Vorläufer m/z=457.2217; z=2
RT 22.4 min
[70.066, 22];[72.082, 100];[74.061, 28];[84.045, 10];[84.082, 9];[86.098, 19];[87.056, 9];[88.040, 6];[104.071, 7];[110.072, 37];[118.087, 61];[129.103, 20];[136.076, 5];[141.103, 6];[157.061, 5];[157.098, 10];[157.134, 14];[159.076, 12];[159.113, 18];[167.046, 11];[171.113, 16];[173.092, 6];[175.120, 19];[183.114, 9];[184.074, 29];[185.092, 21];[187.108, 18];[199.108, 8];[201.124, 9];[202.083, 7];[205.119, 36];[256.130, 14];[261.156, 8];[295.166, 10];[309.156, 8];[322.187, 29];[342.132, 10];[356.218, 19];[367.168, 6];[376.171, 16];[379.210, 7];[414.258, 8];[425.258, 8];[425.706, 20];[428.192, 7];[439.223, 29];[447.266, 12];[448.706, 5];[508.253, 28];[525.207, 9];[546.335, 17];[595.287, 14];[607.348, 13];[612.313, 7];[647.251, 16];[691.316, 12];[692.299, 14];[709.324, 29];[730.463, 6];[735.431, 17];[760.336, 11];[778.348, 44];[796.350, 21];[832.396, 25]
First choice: ALHGESNSV
Probability: 99%
Mods: none
Theoretical neutral mass: 912.4301 Da
Cleavages seen: 6 of 8
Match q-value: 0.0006
Source protein: Origin recognition complex subunit 4 (ORC4, O43929)
Location: 55-63
Species: Homo sapiens
Precursor neutral mass: 912.429 Da
Order not shown by the fragments: A1-H3
Explained peaks:
- 72.08: Imm-V
- 84.05: Imm-E-H2O
- 86.10: Imm-L/I
- 87.06: Imm-N
- 110.07: Imm-H
- 118.09: y(1)
- 157.13: a(2)
- 184.07: internal SN-H2O
- 187.11: y(2)-H2O
- 202.08: internal SN
- 205.12: y(2)
- 322.19: b(3)
- 379.21: b(4)
- 448.71: p-NH3^2
- 508.25: b(5)
- 595.29: b(6)
- 691.32: b(7)-H2O
- 692.30: b(7)-NH3
- 709.32: b(7)
- 778.35: b(8)-H2O
- 796.35: b(8)

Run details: The analysed material came from Homo sapiens. Experimental condition: extract: MHC class I immunoprecipitated peptides. Keep in mind that nobody digested this sample with a protease before measuring it. The mass spectrometer was orbitrap.